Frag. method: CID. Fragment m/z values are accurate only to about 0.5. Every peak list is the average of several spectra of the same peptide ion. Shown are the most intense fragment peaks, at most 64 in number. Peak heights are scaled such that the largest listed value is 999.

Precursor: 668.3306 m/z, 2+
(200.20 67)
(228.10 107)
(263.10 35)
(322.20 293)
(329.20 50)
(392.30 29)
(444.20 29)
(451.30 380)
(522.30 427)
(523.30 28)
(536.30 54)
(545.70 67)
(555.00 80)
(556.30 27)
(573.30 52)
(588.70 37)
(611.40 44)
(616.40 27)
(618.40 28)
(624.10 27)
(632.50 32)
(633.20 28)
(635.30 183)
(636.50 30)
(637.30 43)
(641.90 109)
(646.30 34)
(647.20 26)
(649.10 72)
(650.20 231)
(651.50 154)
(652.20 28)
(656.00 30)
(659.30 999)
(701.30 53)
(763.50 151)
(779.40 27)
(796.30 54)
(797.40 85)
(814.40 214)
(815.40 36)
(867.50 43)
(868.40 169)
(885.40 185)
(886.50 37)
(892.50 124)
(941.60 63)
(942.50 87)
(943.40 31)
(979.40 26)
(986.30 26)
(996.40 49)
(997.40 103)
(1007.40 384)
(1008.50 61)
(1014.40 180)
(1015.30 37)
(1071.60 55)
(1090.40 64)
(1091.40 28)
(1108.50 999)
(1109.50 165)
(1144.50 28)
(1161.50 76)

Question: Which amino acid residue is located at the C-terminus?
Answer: That is arginine (R).

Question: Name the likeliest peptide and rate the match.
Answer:
1. NLTDEQIAEFR, 0.99

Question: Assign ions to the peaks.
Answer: 200.20 (a2); 228.10 (b2); 322.20 (y2); 329.20 (b3); 444.20 (b4); 451.30 (y3); 522.30 (y4); 523.30 (y4 iso1); 555.00 (y9++); 573.30 (b5); 611.40 (y10++); 635.30 (y5); 659.30 (parent-H2O++); 701.30 (b6); 763.50 (y6); 796.30 (b7-H2O); 797.40 (b7-NH3); 814.40 (b7); 815.40 (b7 iso1); 867.50 (b8-H2O); 868.40 (b8-NH3); 885.40 (b8); 886.50 (b8 iso1); 892.50 (y7); 996.40 (b9-H2O); 997.40 (b9-NH3); 1007.40 (y8); 1008.50 (y8 iso1); 1014.40 (b9); 1015.30 (b9 iso1); 1090.40 (y9-H2O); 1108.50 (y9); 1109.50 (y9 iso1); 1144.50 (b10-NH3); 1161.50 (b10)

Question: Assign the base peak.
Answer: For m/z 1108.50, the assignment is y9: the last 9 residues (TDEQIAEFR), charge 1+.

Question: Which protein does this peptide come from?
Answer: Calmodulin (cam1, P05933), residues 5 to 15.